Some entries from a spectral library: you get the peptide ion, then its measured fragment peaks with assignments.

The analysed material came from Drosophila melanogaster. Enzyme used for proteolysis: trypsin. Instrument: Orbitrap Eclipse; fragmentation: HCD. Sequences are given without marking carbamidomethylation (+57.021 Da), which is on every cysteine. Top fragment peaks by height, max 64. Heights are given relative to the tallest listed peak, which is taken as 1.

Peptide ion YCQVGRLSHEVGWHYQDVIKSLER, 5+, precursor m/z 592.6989
> 355.070 1.00
> 504.278 0.69 y4
> 632.372 0.51 y5
> 575.365 0.39
> 700.358 0.36
> 181.097 0.35
> 971.561 0.32
> 700.108 0.32
> 655.595 0.31
> 660.100 0.31
> 699.857 0.30
> 660.349 0.30
> 655.845 0.29
> 185.164 0.26
> 177.112 0.25
> 231.159 0.24
> 705.988 0.23 b17³⁺
> 745.457 0.20 y6
> 728.442 0.19
> 625.842 0.18 y10²⁺
> 175.119 0.18 y1
> 324.101 0.17 b2
> 173.128 0.17
> 659.849 0.16
> 285.010 0.16
> 815.921 0.15 y13²⁺
> 959.552 0.15 y8
> 694.871 0.15 y11²⁺ iso1
> 159.091 0.14 Imm-W
> 628.084 0.14
> 694.371 0.14 y11²⁺
> 679.420 0.14
> 701.403 0.14
> 865.458 0.14 y14²⁺
> 986.537 0.14
> 627.834 0.13
> 213.160 0.13
> 970.561 0.12
> 207.112 0.12
> 299.062 0.12
> 201.123 0.12
> 199.180 0.12
> 310.158 0.12
> 603.319 0.11
> 897.432 0.11
> 589.536 0.11
> 227.175 0.11
> 1087.612 0.11 y9
> 439.590 0.11
> 425.275 0.10
> 381.249 0.10
> 204.134 0.10
> 701.728 0.10
> 695.853 0.10
> 844.527 0.10 y7
> 239.094 0.10
> 823.939 0.10
> 1250.677 0.10 y10
> 766.138 0.10
> 728.109 0.09
> 552.316 0.09
> 896.930 0.09
> 690.392 0.09
> 646.396 0.09
Probability correct: 99%

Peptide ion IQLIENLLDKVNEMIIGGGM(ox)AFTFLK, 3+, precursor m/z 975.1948
> 1044.516 1.00 y10
> 227.200 0.88
> 980.516 0.74 y10-CH4SO
> 242.150 0.74 b2
> 355.234 0.61 b3
> 1157.597 0.53 y11
> 251.186 0.46
> 1093.597 0.45 y11-CH4SO
> 761.925 0.32 b13²⁺
> 987.496 0.26 y9
> 508.312 0.26 y4
> 824.483 0.26 b7
> 1279.751 0.22 b11
> 932.578 0.21
> 699.366 0.19
> 923.491 0.18 y9-CH4SO
> 1270.688 0.18 y12
> 244.092 0.17 int. EN
> 807.460 0.15 b7-NH3
> 225.123 0.15 b2-NH3
> 583.342 0.15
> 216.098 0.14 int. EN-CO
> 375.133 0.14 int. NEM
> 726.413 0.14 y6
> 470.260 0.13 int. LIEN
> 1055.536 0.13
> 177.112 0.13
> 1526.856 0.13
> 943.492 0.13
> 717.323 0.13
> 930.476 0.12 y8
> 1522.845 0.12 b13
> 260.197 0.12 y2
> 468.317 0.12 b4
> 1206.682 0.12 y12-CH4SO
> 694.375 0.12 b6-NH3
> 830.401 0.11
> 213.054 0.11
> 199.180 0.11
> 1166.670 0.11
> 407.265 0.11 y3
> 655.378 0.11 y5
> 208.181 0.11
> 705.387 0.11
> 1019.918 0.11
> 323.256 0.11
> 484.276 0.10 int. QLIE
> 925.540 0.10
> 577.239 0.10
> 939.546 0.09
> 246.516 0.09
> 186.858 0.09
> 406.225 0.08
> 353.091 0.08
> 224.203 0.08
> 249.907 0.07
> 157.835 0.07
Probability correct: 99%

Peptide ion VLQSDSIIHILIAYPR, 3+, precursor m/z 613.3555
> 881.501 1.00
> 817.470 0.75
> 938.043 0.68
> 735.941 0.30
> 237.123 0.29
> 185.165 0.29 a2
> 872.989 0.22
> 1019.574 0.20
> 1070.098 0.19
> 795.456 0.17
> 265.119 0.16
> 804.944 0.14 y14-NH3²⁺
> 732.440 0.13 y6
> 982.583 0.12 y8
> 200.103 0.12
> 582.331 0.09
> 285.193 0.09
> 753.424 0.09
> 213.160 0.08 b2
> 582.000 0.08
> 249.160 0.08
> 845.522 0.08 y7
> 242.150 0.07
> 692.425 0.07
> 872.495 0.07
> 1095.666 0.07 y9
> 414.235 0.06
> 808.955 0.06
> 272.161 0.06
> 749.424 0.06 y13²⁺
> 619.356 0.06 y5
> 794.956 0.06
> 506.270 0.06 y4
> 171.113 0.06
> 254.150 0.06
> 813.453 0.05 y14²⁺
> 645.072 0.05
> 578.861 0.05
> 219.149 0.05
> 808.459 0.04
> 417.213 0.04
> 804.448 0.04 y14-H2O²⁺
> 491.796 0.04 y8²⁺
> 270.182 0.04
> 929.531 0.04
> 183.149 0.03
> 625.698 0.03
> 856.486 0.03
> 247.107 0.03
> 435.229 0.03
> 727.431 0.03
> 211.144 0.03
> 629.362 0.03
> 559.288 0.03
> 966.603 0.03
> 920.525 0.03
> 240.134 0.03
> 948.621 0.03
> 644.738 0.03
> 223.133 0.03
> 955.529 0.03
> 378.203 0.03
> 200.139 0.03
> 992.538 0.02
Probability correct: 99%

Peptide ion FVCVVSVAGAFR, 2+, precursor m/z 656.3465
> 806.451 1.00 y8
> 707.383 0.76 y7
> 1065.549 0.67 y10
> 905.519 0.43 y9
> 219.149 0.43 a2
> 120.081 0.36 Imm-F
> 407.175 0.32 b3
> 232.111 0.30 int. VC-CO
> 133.086 0.25
> 521.283 0.25 y5
> 260.107 0.23 int. VC
> 133.043 0.20 Imm-C(cam)
> 316.166 0.20
> 247.144 0.18 b2
> 620.352 0.16 y6
> 129.102 0.14
> 136.076 0.13
> 450.246 0.13 y4
> 359.175 0.11 int. VCV
> 143.118 0.11 int. VA-CO
> 261.160 0.11
> 175.119 0.10 y1
> 900.460 0.10
> 415.234 0.10
> 233.165 0.08
> 265.119 0.07
> 506.243 0.07 b4
> 1013.543 0.07
> 177.112 0.06
> 185.128 0.05
> 1126.626 0.05
> 157.133 0.05
> 171.113 0.05 int. VA
> 244.166 0.05
> 310.159 0.04
> 182.129 0.04
> 228.134 0.04 int. VAG
> 147.113 0.04
> 157.097 0.04
> 428.196 0.04
> 378.203 0.04
> 546.288 0.03
> 169.097 0.03
> 504.256 0.03 y5-NH3
> 237.123 0.03
> 305.161 0.03 y2-NH3
> 478.248 0.03 a4
> 233.150 0.03
> 173.128 0.03
> 217.134 0.03
> 268.166 0.03
> 298.213 0.03
> 155.070 0.03
> 322.188 0.03 y2
> 788.440 0.03 y8-H2O
> 130.086 0.03
> 141.102 0.03
> 131.070 0.03
> 183.113 0.03
> 185.092 0.03
> 379.180 0.02 a3
> 199.181 0.02
> 387.239 0.02
> 641.366 0.02
Probability correct: 99%